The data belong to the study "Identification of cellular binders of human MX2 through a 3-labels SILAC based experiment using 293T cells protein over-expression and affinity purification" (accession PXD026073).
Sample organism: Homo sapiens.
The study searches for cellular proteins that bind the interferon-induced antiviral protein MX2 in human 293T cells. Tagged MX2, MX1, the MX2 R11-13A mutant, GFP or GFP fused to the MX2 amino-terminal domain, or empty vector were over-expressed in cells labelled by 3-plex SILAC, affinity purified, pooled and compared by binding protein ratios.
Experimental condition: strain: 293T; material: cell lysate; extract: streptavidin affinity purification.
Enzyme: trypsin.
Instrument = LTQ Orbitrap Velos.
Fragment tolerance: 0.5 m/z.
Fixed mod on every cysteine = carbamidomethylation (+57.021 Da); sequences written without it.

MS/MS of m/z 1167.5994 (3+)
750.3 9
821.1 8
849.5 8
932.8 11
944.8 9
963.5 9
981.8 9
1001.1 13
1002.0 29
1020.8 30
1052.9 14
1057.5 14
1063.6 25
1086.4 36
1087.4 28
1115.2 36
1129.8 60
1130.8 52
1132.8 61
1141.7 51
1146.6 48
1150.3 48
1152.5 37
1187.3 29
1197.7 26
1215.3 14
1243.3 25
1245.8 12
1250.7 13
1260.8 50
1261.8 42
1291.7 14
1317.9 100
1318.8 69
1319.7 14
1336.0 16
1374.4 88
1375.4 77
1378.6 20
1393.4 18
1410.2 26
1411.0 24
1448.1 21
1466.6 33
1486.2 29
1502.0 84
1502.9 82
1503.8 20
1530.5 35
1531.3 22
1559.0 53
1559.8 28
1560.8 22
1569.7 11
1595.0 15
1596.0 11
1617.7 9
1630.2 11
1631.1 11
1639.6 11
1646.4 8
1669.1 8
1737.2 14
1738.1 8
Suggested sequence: LEAAGGPSALNFDSPSSLFESLISPIKTETFFK
Certainty: 90%
Not ruled out: -
PTMs: none
Calculated monoisotopic mass: 3499.7763 Da
Precursor error: +0.0 ppm
Matched intensity: 35%
Backbone bonds with an ion: 10 of 32
From protein: Ribosomal oxygenase 2 (RIOX2, Q8IUF8)
Location: 24-56
Precursor neutral mass: 3499.776 Da
Stretches of unproven order: L1-E2, P7-A9, F12-D13, P15-I23, S24-K33
Fragment annotation: 963.5 [b11-H2O or y26-H2O+++], 1020.8 [y28+++], 1086.4 [y19++], 1129.8 [y20++], 1152.5 [b23++], 1187.3 [y21++ or b24-H2O++], 1197.7 [y10], 1260.8 [y22++], 1317.9 [y23++], 1374.4 [y24++], 1502.0 [y27++], 1530.5 [y28++], 1559.0 [y29++], 1630.2 [y31++]